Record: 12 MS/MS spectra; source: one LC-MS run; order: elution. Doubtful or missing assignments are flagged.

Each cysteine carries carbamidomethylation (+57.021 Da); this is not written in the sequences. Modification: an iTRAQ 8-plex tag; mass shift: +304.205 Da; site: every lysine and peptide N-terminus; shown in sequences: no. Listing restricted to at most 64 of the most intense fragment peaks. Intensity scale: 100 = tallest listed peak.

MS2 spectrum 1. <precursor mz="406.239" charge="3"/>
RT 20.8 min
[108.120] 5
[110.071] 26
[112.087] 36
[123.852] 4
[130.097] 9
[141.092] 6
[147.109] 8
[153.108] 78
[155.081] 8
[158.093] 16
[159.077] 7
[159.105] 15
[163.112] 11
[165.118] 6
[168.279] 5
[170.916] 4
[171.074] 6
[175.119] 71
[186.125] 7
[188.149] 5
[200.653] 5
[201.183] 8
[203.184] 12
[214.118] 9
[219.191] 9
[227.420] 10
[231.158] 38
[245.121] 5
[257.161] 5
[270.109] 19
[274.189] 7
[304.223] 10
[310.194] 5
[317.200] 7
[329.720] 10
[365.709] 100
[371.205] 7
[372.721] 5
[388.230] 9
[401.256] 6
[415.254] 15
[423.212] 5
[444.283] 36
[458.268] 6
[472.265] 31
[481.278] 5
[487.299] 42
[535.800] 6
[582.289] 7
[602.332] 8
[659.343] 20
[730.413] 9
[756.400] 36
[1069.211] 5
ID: RPGDVNVR [near certain]
Calculated monoisotopic mass: 1215.6991 Da
Measured neutral mass: 1215.695 Da
Order taken from the database: none
Fragment assignments: 112.087 R-NH3 immonium, 155.081 int PG, 158.093 y1-NH3, 175.119 y1, 186.125 int VN-CO, 214.118 int VN, 231.158 b1(2+), 257.161 y2-NH3, 270.109 int PGD, 274.189 y2, 365.709 b4(2+), 371.205 y3-NH3, 388.230 y3, 472.265 b6(2+), 487.299 y4, 582.289 int PGDVNV, 602.332 y5, 659.343 y6, 730.413 b4, 756.400 y7

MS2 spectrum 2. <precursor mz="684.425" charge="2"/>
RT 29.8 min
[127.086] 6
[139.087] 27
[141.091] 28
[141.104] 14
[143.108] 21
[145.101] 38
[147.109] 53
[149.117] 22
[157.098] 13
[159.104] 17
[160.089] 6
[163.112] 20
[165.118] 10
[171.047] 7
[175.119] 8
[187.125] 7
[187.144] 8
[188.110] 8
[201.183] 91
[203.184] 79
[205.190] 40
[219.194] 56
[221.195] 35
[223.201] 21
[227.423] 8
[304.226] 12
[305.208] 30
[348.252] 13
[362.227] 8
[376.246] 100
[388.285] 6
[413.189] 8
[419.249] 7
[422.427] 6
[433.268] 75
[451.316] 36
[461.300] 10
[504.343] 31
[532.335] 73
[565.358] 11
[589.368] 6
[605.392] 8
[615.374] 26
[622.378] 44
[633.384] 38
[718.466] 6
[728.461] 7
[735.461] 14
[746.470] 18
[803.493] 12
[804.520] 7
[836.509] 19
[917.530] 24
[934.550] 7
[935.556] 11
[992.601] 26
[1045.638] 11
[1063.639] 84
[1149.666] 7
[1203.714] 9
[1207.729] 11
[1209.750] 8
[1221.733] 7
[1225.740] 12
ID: AGVTLGNK [near certain]
Calculated monoisotopic mass: 1366.8394 Da
Measured neutral mass: 1366.835 Da
Order taken from the database: none
Fragment assignments: 305.208 tag ion, 348.252 a1, 376.246 b1, 433.268 b2, 451.316 y1, 504.343 a3, 532.335 b3, 565.358 y2, 605.392 a4, 615.374 b4-H2O, 622.378 y3, 633.384 b4, 728.461 b5-H2O, 735.461 y4, 746.470 b5, 803.493 b6, 836.509 y5, 917.530 b7, 992.601 y7

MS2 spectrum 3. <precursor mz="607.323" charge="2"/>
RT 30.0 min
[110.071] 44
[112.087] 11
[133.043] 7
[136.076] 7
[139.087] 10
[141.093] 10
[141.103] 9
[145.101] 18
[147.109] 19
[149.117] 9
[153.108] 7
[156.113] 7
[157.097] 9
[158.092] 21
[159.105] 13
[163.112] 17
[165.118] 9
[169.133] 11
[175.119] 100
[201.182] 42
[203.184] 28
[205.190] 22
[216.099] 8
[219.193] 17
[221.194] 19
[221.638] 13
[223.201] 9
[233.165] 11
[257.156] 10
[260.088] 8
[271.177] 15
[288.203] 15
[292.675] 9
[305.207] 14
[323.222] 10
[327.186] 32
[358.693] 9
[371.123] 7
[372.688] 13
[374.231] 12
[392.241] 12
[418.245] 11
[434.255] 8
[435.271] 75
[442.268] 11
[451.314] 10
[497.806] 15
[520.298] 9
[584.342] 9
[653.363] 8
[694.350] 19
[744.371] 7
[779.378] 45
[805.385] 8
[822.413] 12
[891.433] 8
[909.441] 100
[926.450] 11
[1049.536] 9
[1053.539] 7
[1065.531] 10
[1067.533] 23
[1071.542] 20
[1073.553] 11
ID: SQSGDFLR [very likely]
Calculated monoisotopic mass: 1212.6406 Da
Protein's organism: Capra hircus
Measured neutral mass: 1212.631 Da
Order taken from the database: S3-D5
Fragment assignments: 112.087 R-NH3 immonium, 158.092 y1-NH3, 175.119 y1, 216.099 int QS, 260.088 int SGD, 271.177 y2-NH3, 288.203 y2, 392.241 b1, 418.245 y3-NH3, 435.271 y3, 520.298 b2, 694.350 y6, 779.378 b5, 805.385 y7-NH3, 822.413 y7, 909.441 b6-NH3, 926.450 b6

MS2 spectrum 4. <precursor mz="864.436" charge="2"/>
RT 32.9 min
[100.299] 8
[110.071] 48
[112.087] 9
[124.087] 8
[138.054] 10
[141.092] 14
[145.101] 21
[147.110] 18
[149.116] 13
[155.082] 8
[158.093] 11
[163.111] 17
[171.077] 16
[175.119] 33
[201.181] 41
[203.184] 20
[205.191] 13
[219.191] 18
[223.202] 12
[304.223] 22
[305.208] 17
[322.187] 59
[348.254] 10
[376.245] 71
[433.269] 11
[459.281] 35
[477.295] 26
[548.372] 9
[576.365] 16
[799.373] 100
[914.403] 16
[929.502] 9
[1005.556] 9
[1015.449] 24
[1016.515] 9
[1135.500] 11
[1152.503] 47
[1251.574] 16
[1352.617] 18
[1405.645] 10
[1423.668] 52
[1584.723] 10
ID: ATVHTDSFNEFR [near certain]
Calculated monoisotopic mass: 1726.8582 Da
Protein's organism: Capra hircus
Measured neutral mass: 1726.857 Da
Order taken from the database: F8-E10
Fragment assignments: 110.071 H immonium, 112.087 R-NH3 immonium, 158.093 y1-NH3, 175.119 y1, 322.187 y2, 348.254 a1, 376.245 b1, 459.281 b2-H2O, 477.295 b2, 548.372 a3, 576.365 b3, 799.373 y6, 914.403 y7, 929.502 b6, 1015.449 y8, 1016.515 b7, 1152.503 y9, 1251.574 y10, 1352.617 y11

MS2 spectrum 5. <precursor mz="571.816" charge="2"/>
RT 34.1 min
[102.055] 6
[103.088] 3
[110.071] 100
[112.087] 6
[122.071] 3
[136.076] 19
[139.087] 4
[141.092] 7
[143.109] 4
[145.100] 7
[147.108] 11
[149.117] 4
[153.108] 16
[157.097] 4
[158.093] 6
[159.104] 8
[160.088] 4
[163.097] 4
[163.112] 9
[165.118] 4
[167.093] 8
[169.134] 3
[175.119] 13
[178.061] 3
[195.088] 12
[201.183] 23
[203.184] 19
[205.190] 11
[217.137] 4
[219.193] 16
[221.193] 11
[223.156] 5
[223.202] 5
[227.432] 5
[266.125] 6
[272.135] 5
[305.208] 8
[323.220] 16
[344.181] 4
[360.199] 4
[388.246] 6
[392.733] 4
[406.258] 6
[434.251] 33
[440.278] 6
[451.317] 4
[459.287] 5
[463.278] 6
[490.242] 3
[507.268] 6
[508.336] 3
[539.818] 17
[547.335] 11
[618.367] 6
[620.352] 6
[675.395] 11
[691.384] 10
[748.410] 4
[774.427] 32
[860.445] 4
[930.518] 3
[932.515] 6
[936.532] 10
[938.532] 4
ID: M[+15.9949]ALFAGGR [very likely]
Calculated monoisotopic mass: 1141.6221 Da
Measured neutral mass: 1141.617 Da
Order taken from the database: A5-G7
Fragment assignments: 112.087 R-NH3 immonium, 158.093 y1-NH3, 175.119 y1, 272.135 y3-NH3, 360.199 y4, 459.287 b2-CH4SO, 490.242 y5-NH3, 507.268 y5, 539.818 precursor-CH4SO(2+), 620.352 y6, 691.384 y7

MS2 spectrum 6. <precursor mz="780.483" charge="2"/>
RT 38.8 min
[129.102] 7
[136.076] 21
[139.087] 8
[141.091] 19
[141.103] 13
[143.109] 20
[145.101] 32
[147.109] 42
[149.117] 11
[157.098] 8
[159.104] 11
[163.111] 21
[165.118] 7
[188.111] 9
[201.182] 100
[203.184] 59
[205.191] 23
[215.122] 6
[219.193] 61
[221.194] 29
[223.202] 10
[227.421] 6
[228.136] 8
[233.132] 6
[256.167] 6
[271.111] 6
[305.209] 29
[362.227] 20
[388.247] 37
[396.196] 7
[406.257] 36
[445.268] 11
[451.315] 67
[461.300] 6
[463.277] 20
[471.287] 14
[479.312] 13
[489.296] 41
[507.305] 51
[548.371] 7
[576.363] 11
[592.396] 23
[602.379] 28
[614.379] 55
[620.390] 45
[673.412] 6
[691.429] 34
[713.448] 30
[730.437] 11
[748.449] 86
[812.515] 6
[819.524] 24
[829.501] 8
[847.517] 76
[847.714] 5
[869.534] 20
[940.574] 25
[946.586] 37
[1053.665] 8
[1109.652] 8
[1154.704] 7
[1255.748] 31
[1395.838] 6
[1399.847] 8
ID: TITLNVYK [toss-up]; else TTILNVYK [toss-up]
Measured neutral mass: 1558.951 Da
Fragment assignments for the first candidate: 136.076 Y immonium, 305.209 tag ion, 406.257 b1, 451.315 y1, 592.396 a3, 602.379 b3-H2O, 614.379 y2, 620.390 b3, 713.448 y3, 819.524 a5, 829.501 b5-H2O, 847.517 b5, 940.574 y5, 946.586 b6, 1109.652 b7, 1154.704 y7

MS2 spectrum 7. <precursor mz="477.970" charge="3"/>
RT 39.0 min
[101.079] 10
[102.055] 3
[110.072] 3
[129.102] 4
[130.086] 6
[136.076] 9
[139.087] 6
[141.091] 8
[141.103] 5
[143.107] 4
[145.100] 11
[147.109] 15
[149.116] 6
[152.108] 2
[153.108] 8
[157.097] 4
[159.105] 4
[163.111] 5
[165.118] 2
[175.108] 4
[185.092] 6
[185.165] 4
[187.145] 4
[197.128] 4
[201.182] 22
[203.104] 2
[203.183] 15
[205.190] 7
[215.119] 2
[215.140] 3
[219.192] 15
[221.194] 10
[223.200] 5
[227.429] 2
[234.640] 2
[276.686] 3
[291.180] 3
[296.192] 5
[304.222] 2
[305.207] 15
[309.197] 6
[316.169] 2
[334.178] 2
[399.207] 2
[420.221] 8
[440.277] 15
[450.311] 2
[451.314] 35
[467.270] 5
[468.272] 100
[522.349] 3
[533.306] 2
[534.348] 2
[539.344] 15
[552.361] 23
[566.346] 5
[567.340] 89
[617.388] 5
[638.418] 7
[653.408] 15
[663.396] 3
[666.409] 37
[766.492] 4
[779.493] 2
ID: YVVLTTK [near certain]
Calculated monoisotopic mass: 1430.8958 Da
Measured neutral mass: 1430.888 Da
Order taken from the database: none
Fragment assignments: 136.076 Y immonium, 276.686 y2(2+), 440.277 a1, 451.314 y1, 468.272 b1, 534.348 y2-H2O, 539.344 a2, 552.361 y2, 567.340 b2, 638.418 a3, 653.408 y3, 666.409 b3, 766.492 y4, 779.493 b4

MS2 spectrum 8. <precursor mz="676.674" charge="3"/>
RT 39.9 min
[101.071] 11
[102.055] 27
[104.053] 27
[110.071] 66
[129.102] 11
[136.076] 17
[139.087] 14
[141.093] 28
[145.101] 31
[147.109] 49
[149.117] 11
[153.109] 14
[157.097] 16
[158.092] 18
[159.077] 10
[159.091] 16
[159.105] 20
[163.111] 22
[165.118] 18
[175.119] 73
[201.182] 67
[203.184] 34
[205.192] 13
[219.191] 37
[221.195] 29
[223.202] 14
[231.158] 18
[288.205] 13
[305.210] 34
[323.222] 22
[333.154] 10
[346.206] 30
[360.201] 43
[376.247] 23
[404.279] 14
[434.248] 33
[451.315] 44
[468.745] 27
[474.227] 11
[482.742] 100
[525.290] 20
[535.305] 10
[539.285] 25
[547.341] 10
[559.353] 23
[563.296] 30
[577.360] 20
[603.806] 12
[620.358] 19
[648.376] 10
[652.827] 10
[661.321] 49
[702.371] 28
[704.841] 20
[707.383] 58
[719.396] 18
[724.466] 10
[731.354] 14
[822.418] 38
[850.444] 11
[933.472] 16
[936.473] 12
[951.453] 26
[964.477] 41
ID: REEMNLEDSANFIR [near certain]
Calculated monoisotopic mass: 2027.0049 Da
Measured neutral mass: 2027.000 Da
Order taken from the database: A10-F12
Fragment assignments: 102.055 E immonium, 104.053 M immonium, 158.092 y1-NH3, 159.077 int SA, 175.119 y1, 231.158 b1(2+), 288.205 y2, 305.210 tag ion, 333.154 int ANF, 360.201 b3(2+), 474.227 b5-NH3(2+), 482.742 b5(2+), 539.285 b6(2+), 603.806 b7(2+), 620.358 y5, 661.321 b8(2+), 702.371 b3-NH3, 704.841 b9(2+), 707.383 y6, 719.396 b3, 731.354 b10-H2O(2+), 822.418 y7, 850.444 b4, 951.453 y8, 964.477 b5

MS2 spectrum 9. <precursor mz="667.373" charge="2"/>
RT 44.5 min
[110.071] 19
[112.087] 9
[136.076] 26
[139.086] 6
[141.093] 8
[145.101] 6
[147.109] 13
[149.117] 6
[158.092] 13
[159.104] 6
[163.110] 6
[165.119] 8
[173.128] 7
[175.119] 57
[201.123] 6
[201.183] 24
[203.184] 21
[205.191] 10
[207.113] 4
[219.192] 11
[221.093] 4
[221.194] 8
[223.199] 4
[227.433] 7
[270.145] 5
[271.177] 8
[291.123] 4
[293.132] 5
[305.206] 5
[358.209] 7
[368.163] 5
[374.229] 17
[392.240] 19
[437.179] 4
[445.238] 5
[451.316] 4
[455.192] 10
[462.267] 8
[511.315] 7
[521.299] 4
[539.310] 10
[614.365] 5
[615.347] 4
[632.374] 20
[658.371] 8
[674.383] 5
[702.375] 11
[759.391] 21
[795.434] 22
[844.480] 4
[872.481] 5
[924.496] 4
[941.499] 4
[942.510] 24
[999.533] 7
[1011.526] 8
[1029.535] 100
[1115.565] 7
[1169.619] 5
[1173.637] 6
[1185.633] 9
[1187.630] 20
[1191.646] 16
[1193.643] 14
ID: SFYGLSSLR [near certain]
Calculated monoisotopic mass: 1332.7345 Da
Measured neutral mass: 1332.731 Da
Order taken from the database: S6-L8
Fragment assignments: 112.087 R-NH3 immonium, 136.076 Y immonium, 158.092 y1-NH3, 175.119 y1, 271.177 y2-NH3, 358.209 y3-NH3, 392.240 b1, 445.238 y4-NH3, 462.267 y4, 511.315 a2, 521.299 b2-H2O, 539.310 b2, 614.365 y6-H2O, 615.347 y6-NH3, 632.374 y6, 658.371 precursor-H2O(2+), 674.383 a3, 702.375 b3, 759.391 b4, 795.434 y7, 844.480 a5, 872.481 b5, 924.496 y8-H2O, 941.499 b6-H2O, 942.510 y8

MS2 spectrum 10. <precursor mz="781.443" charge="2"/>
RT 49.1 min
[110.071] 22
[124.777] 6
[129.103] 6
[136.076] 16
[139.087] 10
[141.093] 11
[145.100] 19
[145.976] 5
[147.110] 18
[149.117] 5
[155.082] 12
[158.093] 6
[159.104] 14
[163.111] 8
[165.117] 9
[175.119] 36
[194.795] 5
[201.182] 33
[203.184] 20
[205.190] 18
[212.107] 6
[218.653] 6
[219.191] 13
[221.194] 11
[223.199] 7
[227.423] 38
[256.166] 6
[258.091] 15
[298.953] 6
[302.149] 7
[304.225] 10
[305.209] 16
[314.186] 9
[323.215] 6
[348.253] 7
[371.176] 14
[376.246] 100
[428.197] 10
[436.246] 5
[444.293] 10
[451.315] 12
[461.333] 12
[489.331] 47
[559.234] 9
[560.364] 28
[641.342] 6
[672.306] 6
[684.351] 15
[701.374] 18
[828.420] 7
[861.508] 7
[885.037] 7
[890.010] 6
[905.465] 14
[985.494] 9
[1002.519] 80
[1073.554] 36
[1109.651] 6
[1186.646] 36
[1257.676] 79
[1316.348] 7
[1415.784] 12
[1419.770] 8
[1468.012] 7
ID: ALAPGFPCLGVR [near certain]
Calculated monoisotopic mass: 1560.8753 Da
Measured neutral mass: 1560.871 Da
Order taken from the database: G5-F6, P7-C8, L9-V11
Fragment assignments: 155.082 int PG, 158.093 y1-NH3, 175.119 y1, 258.091 int PC, 302.149 int PGF, 314.186 y3-NH3, 348.253 a1, 371.176 int PCL, 376.246 b1, 428.197 int PCLG, 444.293 y4, 461.333 a2, 489.331 b2, 559.234 int PGFPC, 560.364 b3, 684.351 y6-NH3, 701.374 y6, 861.508 b6, 905.465 y8, 985.494 y9-NH3, 1002.519 y9, 1073.554 y10, 1186.646 y11

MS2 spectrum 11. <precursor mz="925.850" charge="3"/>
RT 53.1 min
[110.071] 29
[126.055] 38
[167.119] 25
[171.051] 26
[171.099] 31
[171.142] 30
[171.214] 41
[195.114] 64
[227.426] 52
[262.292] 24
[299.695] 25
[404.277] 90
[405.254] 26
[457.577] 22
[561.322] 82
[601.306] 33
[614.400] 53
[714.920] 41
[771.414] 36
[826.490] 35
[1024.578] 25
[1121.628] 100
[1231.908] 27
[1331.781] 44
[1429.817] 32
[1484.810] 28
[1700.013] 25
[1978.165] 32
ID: VPPPPETPMPPPLPPTPDQVIVR [very likely]
Calculated monoisotopic mass: 2774.5348 Da
Protein's organism: Capra hircus
Measured neutral mass: 2774.528 Da
Order taken from the database: P2-P10, P12-L13, P15-T16, P17-D18, Q19-R23
Fragment assignments: 167.119 int PP-CO, 195.114 int PP, 404.277 b1, 405.254 int PPPL, 561.322 y10(2+), 614.400 y5, 714.920 y13(2+), 826.490 y7, 1024.578 y9, 1121.628 y10, 1331.781 y12

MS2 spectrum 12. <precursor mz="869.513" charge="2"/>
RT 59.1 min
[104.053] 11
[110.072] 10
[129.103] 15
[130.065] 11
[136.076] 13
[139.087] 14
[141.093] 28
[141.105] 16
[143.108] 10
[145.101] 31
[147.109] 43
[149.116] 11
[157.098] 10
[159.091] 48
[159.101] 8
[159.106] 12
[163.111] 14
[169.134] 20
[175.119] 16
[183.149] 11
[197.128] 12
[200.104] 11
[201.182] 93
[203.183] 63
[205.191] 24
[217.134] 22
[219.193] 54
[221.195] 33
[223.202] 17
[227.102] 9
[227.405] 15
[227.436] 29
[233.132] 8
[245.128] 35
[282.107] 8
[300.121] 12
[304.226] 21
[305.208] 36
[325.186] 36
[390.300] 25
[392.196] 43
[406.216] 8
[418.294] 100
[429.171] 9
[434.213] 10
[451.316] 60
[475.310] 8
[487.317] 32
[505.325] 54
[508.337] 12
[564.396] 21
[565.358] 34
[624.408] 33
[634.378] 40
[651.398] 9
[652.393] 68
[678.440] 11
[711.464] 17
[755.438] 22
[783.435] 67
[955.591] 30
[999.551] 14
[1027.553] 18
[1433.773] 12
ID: LSFMPFFLK [near certain]
Calculated monoisotopic mass: 1737.0149 Da
Measured neutral mass: 1737.011 Da
Order taken from the database: P5-F6
Fragment assignments: 104.053 M immonium, 305.208 tag ion, 390.300 a1, 392.196 int PFF, 418.294 b1, 451.316 y1, 487.317 b2-H2O, 505.325 b2, 564.396 y2, 634.378 b3-H2O, 652.393 b3, 711.464 y3, 755.438 a4, 783.435 b4, 955.591 y5, 999.551 a6, 1027.553 b6

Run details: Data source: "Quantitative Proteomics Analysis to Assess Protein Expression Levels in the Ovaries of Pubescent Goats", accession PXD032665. Organism(s): Capra hircus. Experimental condition: strain: Anhui white goat; material: ovary; itraq mix: prepubertal and pubertal ovaries. Proteins were subjected to digestion with trypsin. MS used: Q Exactive HF.